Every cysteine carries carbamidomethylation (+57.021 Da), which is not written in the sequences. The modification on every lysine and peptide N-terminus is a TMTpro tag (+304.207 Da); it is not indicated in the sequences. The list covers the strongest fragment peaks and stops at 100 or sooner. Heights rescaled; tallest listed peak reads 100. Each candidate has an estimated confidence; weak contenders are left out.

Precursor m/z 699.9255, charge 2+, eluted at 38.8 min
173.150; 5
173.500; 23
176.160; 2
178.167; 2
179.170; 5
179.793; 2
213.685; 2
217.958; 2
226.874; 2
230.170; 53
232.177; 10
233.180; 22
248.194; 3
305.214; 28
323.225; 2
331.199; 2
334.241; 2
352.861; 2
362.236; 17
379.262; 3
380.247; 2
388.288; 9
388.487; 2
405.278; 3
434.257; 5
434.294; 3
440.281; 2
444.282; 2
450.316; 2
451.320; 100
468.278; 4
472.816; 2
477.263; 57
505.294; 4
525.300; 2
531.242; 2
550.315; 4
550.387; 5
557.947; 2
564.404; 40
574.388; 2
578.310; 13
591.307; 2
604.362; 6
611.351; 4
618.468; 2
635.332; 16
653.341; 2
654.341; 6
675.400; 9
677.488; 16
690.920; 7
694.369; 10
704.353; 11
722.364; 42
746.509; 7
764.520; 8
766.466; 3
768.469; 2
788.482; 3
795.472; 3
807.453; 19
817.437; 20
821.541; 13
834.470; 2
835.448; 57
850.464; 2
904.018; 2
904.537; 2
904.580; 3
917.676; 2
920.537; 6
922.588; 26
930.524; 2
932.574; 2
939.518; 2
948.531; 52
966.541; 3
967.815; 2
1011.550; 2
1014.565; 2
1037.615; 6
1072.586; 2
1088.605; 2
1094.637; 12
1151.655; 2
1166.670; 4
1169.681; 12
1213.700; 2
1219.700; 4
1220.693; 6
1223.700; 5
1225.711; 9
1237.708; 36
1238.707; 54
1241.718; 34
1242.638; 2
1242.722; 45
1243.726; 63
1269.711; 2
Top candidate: GDTGSLIK (very strong)
Explained intensity: 52%
Cleavages seen: 7 of 7
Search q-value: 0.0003
Protein match: Methionine-R-sulfoxide reductase B2, mitochondrial (Msrb2, Q4FZX5)
Protein's organism: Rattus norvegicus
Precursor neutral mass: 1397.836 Da
Stretches of unproven order: none
Annotated peaks: y1 451.32, y2 564.40, y3 677.49, y4 764.52, y5 821.54, y6 922.59, y7 1037.62, b1 362.24, b2 477.26, b3 578.31, b4 635.33, b5 722.36, b6 835.45, b7 948.53, y1-NH3 434.29, y4-H2O 746.51, y6-H2O 904.58, b5-H2O 704.35, b6-H2O 817.44, b7-H2O 930.52, a1 334.24, a3 550.32, a5 694.37, a6 807.45, a7 920.54, precursor-H2O++ 690.92, cleaved tag 305.21

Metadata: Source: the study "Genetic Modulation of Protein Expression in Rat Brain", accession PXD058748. The biological material was derived from Rattus norvegicus. Recorded for this sample: material: whole brain. The digesting enzyme was trypsin. Fragmentation was carried out by HCD, with Orbitrap Fusion as the instrument.